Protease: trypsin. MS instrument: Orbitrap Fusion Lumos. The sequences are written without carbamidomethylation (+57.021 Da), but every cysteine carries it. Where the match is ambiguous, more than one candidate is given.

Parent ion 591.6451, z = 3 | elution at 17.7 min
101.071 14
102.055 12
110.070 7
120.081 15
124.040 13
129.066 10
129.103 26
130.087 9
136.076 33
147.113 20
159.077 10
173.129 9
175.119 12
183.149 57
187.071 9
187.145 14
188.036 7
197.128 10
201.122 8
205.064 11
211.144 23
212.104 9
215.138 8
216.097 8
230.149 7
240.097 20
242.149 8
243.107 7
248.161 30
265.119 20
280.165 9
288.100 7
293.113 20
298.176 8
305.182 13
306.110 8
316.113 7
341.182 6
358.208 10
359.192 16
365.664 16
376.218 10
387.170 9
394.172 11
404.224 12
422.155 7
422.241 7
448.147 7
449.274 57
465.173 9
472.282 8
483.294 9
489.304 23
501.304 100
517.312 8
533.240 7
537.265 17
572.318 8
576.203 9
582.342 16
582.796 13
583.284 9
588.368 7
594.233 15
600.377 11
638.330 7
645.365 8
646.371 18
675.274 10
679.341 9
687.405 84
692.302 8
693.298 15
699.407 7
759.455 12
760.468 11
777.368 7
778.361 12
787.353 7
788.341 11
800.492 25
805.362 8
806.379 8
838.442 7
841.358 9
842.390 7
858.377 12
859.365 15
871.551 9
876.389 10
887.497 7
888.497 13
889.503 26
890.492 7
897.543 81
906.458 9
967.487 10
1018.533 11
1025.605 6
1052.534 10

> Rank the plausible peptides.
{"GM(ox)TVQNTGAPISVPVGTK": 0.99}

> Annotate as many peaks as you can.
101.071 is immonium Q, 129.103 is y1-H2O, 130.087 is y1-NH3, 147.113 is y1, 205.064 is b2, 230.149 is y2-H2O, 242.149 is y5-H2O^2+, 248.161 is y2, 280.165 is internal PIS-H2O, 288.100 is b3-H2O, 298.176 is internal PIS, 305.182 is y3, 306.110 is b3, 341.182 is b4-CH4SO, 387.170 is b4-H2O, 449.274 is y9^2+, 483.294 is y5-H2O, 501.304 is y5, 533.240 is b5, 583.284 is b6-CH4SO, 600.377 is y6, 687.405 is y7, 800.492 is y8, 858.377 is b9-H2O, 859.365 is b9-NH3, 876.389 is b9, 897.543 is y9, 1025.605 is y11
Probably co-isolated: YEELQITAGR, charge 2, m/z 590.30; its peaks: 175.119 is y1, 293.113 is b2, 404.224 is y4, 422.155 is b3, 517.312 is y5, 645.365 is y6, 887.497 is y8